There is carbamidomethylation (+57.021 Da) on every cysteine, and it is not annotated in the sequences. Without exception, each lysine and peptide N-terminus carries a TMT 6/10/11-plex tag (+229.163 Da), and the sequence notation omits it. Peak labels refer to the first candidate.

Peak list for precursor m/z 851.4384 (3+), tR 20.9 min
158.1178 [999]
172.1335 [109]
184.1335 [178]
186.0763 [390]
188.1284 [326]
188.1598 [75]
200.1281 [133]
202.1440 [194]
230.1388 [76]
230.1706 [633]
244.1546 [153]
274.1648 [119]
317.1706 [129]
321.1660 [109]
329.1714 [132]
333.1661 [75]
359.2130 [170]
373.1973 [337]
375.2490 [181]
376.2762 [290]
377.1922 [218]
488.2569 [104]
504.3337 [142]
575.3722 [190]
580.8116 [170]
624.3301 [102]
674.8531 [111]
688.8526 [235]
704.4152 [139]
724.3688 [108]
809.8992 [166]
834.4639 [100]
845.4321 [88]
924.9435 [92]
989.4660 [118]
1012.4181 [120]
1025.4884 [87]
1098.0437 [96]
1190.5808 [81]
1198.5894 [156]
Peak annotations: 376.2762 = y1 | 504.3337 = y2 | 575.3722 = y3 | 704.4152 = y4 | 359.2130 = b1 | 488.2569 = b2 | 580.8116 = b6++ | 624.3301 = b7++ | 688.8526 = b8++ | 724.3688 = b9++ | 809.8992 = b11++ | 924.9435 = b13++ | 989.4660 = b14++ | 244.1546 = y2-NH3++ | 845.4321 = prec-H2O+++ | 230.1706 = intact tag
Peptide call: EEGEKESEAGNTEEAQK
ID confidence: almost certain
Mods: only the fixed ones
Matched intensity: 39%
Bonds covered: 11 of 16
Source protein: Protein FAM114A2 (Fam114a2, Q8VE88)
Organism: Mus musculus
Measured neutral mass: 2551.293 Da
Order taken from the database: G3-E6, G10-N11, T12-E13

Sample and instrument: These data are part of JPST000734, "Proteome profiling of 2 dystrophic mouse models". Biological source: Mus musculus. Sample conditions: strain: C57BL/6 background; material: tibialis anterior muscle; health: mixed: healthy and Duchenne muscular dystrophy models; multiplexed genotypes: wild type, mdx, mdx52 (3 mice each); fraction: IEF fraction 25. Digestion: trypsin. Setup: Q Exactive, HCD.